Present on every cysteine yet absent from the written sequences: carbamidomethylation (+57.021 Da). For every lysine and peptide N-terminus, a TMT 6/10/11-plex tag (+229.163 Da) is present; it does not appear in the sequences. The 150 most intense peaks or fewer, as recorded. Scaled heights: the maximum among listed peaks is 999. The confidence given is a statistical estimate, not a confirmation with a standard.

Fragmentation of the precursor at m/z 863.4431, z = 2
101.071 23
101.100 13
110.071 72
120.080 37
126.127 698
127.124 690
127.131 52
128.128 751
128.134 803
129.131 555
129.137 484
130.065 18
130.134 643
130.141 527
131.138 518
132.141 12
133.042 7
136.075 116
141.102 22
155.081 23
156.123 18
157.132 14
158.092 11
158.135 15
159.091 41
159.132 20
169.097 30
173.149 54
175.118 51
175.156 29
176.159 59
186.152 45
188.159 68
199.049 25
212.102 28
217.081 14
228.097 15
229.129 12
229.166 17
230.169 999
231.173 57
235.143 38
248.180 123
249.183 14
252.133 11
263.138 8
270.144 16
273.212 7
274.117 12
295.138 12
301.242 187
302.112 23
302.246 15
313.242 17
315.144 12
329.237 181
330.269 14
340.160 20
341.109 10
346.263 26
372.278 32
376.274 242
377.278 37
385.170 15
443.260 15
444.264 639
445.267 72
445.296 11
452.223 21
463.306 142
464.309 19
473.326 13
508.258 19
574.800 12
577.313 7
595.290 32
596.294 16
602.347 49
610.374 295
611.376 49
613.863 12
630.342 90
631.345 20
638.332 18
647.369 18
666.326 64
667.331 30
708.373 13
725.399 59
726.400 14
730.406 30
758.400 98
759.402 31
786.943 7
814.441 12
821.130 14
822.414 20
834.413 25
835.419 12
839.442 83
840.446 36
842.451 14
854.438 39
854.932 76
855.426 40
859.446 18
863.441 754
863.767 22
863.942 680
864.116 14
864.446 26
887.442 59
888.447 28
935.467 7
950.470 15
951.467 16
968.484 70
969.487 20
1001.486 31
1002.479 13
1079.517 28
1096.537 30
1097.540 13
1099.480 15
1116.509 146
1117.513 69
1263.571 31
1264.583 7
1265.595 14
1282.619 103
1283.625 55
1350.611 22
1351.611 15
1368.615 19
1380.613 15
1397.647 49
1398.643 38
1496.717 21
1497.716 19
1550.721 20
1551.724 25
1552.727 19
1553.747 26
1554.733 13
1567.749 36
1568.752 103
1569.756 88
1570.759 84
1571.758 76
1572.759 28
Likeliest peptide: VDWQENDFSK [99%]
Molecular formula: C72[13C]8H118N16[15N]2O24
Theoretical neutral mass: 1724.8775 Da
Precursor mass error: -3.4 ppm
Intensity explained: 84%
Cleavages seen: 9 of 9
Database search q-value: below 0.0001
Source protein: Acetyl-CoA carboxylase 1 (Acaca, Q5SWU9)
Position in protein: 266-275
Taxon: Mus musculus
Peak labels: tag ion 230.169, reporter ion 128.134, prec²⁺ 863.441, reporter ion 128.128, reporter ion 126.127, reporter ion 127.124, prec²⁺+i 863.942, reporter ion 130.134, b2 444.264, reporter ion 129.131, reporter ion 130.141, reporter ion 131.138, reporter ion 129.137, y3 610.374, y1 376.274, a1 301.242, b1 329.237, b7 1116.509, y2 463.306, y8 1282.619, b4 758.400, b3 630.342, y5 839.442, prec-NH3²⁺ 854.932, b2+i 445.267, y6 968.484, b7+i 1117.513, y4 725.399, b5 887.442, tag ion+i 231.173, y8+i 1283.625, reporter ion 127.131, a3 602.347, y3+i 611.376, y9 1397.647, immonium W 159.091, prec-H2O²⁺ 854.438, y9+i 1398.643, y1+i 377.278, immonium F 120.080, y5+i 840.446, b8 1263.571, b6 1001.486, b4+i 759.402, a4 730.406, y7 1096.537, y7-NH3 1079.517, b5+i 888.447, prec²⁺+2i 864.446, int(DW) 302.112, immonium Q 101.071, b9 1350.611, b3+i 631.345, y6+i 969.487, y5-NH3 822.414, y2+i 464.309, a5 859.446, y6-H2O+i 951.467, y6-H2O 950.470, b9+i 1351.611, b7-NH3 1099.480, y9-NH3 1380.613, a1+i 302.246, y8-NH3 1265.595, y4+i 726.400, y7+i 1097.540, y4-NH3 708.373, int(WQ) 315.144, reporter ion+i 132.141, int(DW-CO) 274.117, y2-H2O 445.296, b8+i 1264.583

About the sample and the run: Organism of origin: Mus musculus. Recorded for this sample: material: CD4+ T cell blasts; extract: streptavidin affinity purification; mixed: p110δ-AviTag vs control pull-down, unstimulated vs TCR-stimulated. Cleaved with trypsin. Precursors were fragmented using HCD; instrument: Q Exactive Plus.